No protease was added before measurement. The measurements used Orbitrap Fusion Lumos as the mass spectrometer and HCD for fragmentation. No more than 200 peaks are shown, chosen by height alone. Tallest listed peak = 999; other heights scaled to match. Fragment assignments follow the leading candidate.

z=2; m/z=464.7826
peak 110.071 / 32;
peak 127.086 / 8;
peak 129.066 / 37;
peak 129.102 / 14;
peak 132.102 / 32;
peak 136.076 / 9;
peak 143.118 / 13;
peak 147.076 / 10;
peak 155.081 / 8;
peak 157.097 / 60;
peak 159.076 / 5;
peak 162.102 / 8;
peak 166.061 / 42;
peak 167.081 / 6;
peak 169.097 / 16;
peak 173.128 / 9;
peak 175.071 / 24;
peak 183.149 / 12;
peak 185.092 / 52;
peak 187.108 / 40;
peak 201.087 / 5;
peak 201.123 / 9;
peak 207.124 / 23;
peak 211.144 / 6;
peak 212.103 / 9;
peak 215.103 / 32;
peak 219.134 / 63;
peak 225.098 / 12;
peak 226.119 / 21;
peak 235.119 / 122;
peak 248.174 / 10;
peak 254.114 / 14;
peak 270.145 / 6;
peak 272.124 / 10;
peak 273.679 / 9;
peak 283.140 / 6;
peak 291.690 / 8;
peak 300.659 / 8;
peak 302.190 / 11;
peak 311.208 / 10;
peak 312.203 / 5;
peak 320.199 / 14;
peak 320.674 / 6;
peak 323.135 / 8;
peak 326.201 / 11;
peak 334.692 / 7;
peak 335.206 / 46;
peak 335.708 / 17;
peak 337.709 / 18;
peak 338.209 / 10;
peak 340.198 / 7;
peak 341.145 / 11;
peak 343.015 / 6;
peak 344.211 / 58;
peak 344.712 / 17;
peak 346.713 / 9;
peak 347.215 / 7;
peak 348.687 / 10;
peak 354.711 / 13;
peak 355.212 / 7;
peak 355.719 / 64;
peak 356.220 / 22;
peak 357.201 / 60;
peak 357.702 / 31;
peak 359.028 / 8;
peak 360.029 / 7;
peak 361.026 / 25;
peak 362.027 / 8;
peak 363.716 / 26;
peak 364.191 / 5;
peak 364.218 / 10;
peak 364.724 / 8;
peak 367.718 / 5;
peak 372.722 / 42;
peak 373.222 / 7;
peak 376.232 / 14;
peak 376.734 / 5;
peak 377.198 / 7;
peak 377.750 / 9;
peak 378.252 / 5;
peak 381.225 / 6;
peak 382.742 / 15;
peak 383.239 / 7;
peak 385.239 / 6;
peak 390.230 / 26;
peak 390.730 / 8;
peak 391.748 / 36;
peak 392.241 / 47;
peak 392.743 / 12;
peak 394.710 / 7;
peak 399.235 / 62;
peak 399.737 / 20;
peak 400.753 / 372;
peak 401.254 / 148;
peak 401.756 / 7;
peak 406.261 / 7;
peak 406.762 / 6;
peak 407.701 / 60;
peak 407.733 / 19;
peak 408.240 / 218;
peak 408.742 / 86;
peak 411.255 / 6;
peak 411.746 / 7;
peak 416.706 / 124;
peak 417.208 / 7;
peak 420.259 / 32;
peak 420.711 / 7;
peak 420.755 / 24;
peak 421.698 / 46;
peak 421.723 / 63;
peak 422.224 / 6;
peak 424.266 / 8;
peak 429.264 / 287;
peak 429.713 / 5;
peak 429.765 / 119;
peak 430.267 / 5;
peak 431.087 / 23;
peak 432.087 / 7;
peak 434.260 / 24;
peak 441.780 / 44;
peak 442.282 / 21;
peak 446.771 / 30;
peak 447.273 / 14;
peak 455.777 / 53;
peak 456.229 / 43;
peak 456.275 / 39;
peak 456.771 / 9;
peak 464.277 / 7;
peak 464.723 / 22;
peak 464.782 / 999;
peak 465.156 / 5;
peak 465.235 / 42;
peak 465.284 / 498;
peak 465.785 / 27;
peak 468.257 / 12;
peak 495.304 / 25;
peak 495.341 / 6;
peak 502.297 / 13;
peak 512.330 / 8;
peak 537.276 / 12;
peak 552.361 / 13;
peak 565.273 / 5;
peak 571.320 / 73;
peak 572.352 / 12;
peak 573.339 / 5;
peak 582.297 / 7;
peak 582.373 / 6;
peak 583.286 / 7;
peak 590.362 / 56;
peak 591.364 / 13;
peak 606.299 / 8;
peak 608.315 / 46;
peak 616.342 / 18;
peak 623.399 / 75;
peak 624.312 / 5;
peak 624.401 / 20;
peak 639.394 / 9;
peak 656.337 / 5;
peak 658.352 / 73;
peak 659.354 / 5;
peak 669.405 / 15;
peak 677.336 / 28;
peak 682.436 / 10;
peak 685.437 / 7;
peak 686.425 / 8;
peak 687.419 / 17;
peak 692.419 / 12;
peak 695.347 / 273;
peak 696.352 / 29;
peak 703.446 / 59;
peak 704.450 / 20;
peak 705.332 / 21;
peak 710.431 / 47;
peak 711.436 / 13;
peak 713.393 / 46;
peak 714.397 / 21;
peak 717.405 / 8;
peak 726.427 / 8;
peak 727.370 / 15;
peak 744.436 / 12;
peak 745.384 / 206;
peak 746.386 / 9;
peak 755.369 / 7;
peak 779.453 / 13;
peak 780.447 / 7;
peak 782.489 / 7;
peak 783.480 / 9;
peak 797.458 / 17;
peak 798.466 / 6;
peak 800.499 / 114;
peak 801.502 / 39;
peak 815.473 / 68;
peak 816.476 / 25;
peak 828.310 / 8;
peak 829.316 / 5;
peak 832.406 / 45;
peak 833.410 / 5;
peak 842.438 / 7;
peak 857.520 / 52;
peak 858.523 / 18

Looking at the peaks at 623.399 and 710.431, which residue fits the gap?
Delta = 87.032; match: serine (S) (residue mass 87.032).

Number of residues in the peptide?
The peptide has 9 residues.

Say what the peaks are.
464.782 = prec++, 465.284 = prec++ iso1, 400.753 = y7++, 429.264 = y8++, 401.254 = y7++ iso1, 429.765 = y8++ iso1, 800.499 = y7+, 623.399 = b6+, 355.719 = b7++, 219.134 = y2+, 399.235 = b8++, 703.446 = y6+, 590.362 = y5+, 455.777 = prec-H2O++, 857.520 = y8+, 710.431 = b7+, 392.241 = y7-NH3++, 456.275 = prec-H2O++ iso1, 801.502 = y7+ iso1, 129.066 = b2+, 391.748 = y7-H2O++, 132.102 = y1+, 420.259 = y8-H2O++, 465.785 = prec++ iso2, 390.230 = b8-H2O++, 495.304 = b5+, 434.260 = y4+, 356.220 = b7++ iso1, 226.119 = b3+, 399.737 = b8++ iso1, 624.401 = b6+ iso1, 704.450 = y6+ iso1, 858.523 = y8+ iso1, 797.458 = b8+, 669.405 = PLRKSS internal, 711.436 = b7+ iso1, 779.453 = b8-H2O+, 591.364 = y5+ iso1, 692.419 = b7-H2O+, 392.743 = y7-NH3++ iso1, 572.352 = y5-H2O+, 682.436 = a7+, 346.713 = b7-H2O++, 201.123 = y2-H2O+, 783.480 = y7-NH3+, 686.425 = y6-NH3+, 390.730 = b8-H2O++ iso1, 424.266 = GPLR internal, 347.215 = b7-H2O++ iso1, 782.489 = y7-H2O+, 401.756 = y7++ iso2, 685.437 = y6-H2O+, 495.341 = PLRK internal, 798.466 = b8+ iso1, 582.373 = PLRKS internal, 430.267 = y8++ iso2, 312.203 = b6++, 573.339 = y5-NH3+

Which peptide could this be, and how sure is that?
AGPLRKSSL - 99%

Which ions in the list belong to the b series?
b2, b3, b5, b6, b7 and b8.